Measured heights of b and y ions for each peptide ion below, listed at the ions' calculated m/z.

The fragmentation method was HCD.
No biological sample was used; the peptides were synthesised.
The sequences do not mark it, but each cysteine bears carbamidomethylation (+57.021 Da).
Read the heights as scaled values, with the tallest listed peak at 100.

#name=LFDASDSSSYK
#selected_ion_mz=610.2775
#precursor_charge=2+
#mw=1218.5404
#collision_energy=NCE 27
    147.11/1 = y1
    261.16/24 = b2
    310.18/2 = y2
    376.19/17 = b3
    397.21/2 = y3
    422.69/1 = y8^2
    447.22/3 = b4
    480.20/1 = y9^2
    484.24/2 = y4
    534.26/1 = b5
    553.74/4 = y10^2
    571.27/7 = y5
    649.28/1 = b6
    686.30/8 = y6
    736.31/1 = b7
    773.33/23 = y7
    844.37/23 = y8
    959.40/100 = y9
    1106.46/17 = y10

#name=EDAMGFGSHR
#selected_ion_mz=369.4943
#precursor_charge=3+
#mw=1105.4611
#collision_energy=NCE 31
    156.59/1 = y2^2
    175.12/24 = y1
    200.11/4 = y3^2
    228.62/10 = y4^2
    245.08/3 = b2
    302.15/20 = y5^2
    312.18/8 = y2
    316.11/1 = b3
    330.66/23 = y6^2
    396.18/9 = y7^2
    399.21/15 = y3
    456.23/100 = y4
    603.30/15 = y5
    660.32/63 = y6
    791.36/4 = y7

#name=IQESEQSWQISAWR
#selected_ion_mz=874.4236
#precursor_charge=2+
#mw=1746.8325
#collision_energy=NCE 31
    175.12/32 = y1
    242.15/100 = b2
    361.20/27 = y2
    371.19/31 = b3
    432.24/28 = y3
    458.22/8 = b4
    519.27/99 = y4
    587.27/6 = b5
    632.35/49 = y5
    715.33/3 = b6
    760.41/53 = y6
    802.36/4 = b7
    817.88/1 = y13^2
    946.49/46 = y7
    988.44/2 = b8
    1033.52/69 = y8
    1116.50/2 = b9
    1161.58/43 = y9
    1229.58/1 = b10
    1290.62/20 = y10
    1377.65/44 = y11
    1506.70/52 = y12

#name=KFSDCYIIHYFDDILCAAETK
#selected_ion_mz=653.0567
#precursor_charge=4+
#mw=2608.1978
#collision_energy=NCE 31
    147.11/6 = y1
    248.16/9 = y2
    340.16/17 = y6^2
    396.70/8 = y7^2
    448.24/14 = y4
    519.28/29 = y5
    582.78/8 = b9^2
    664.31/8 = b10^2
    679.31/70 = y6
    792.39/21 = y7
    795.36/6 = b12^2
    852.87/100 = b13^2
    909.41/39 = b14^2
    965.96/7 = b15^2
    1164.55/5 = b9

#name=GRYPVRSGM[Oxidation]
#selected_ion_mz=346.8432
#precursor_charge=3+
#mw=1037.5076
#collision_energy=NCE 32
    166.05/12 = y1
    214.13/66 = b2
    223.07/3 = y2
    365.21/19 = b6^2
    377.19/100 = b3
    408.73/7 = b7^2
    437.24/20 = b8^2
    466.21/11 = y4
    565.28/4 = y5
    573.31/6 = b5

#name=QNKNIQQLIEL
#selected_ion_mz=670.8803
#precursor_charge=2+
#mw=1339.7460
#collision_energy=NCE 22
    132.10/3 = y1
    243.11/4 = b2
    261.14/36 = y2
    371.20/2 = b3
    374.23/18 = y3
    427.73/17 = b7^2
    484.27/100 = b8^2
    487.31/7 = y4
    540.81/66 = b9^2
    598.33/11 = b5
    605.33/80 = b10^2
    615.37/10 = y5
    726.39/13 = b6
    743.43/7 = y6
    854.45/13 = b7
    967.53/28 = b8
    1080.62/44 = b9
    1098.65/3 = y9
    1209.66/2 = b10

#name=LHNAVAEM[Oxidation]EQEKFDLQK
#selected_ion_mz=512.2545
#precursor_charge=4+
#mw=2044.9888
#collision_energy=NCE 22
    147.11/2 = y1
    218.62/1 = b4^2
    251.15/3 = b2
    268.15/10 = b5^2
    303.67/3 = b6^2
    365.19/2 = b3
    368.19/2 = b7^2
    389.73/1 = y6^2
    436.23/44 = b4
    437.88/1 = y10^3
    441.71/3 = b8^2
    454.25/1 = y7^2
    480.89/3 = y11^3
    503.28/9 = y4
    504.57/21 = y12^3
    518.28/5 = y8^2
    535.30/23 = b5
    582.80/9 = y9^2
    606.34/10 = b6
    650.35/3 = y5
    656.32/31 = y10^2
    720.84/36 = y11^2
    756.36/100 = y12^2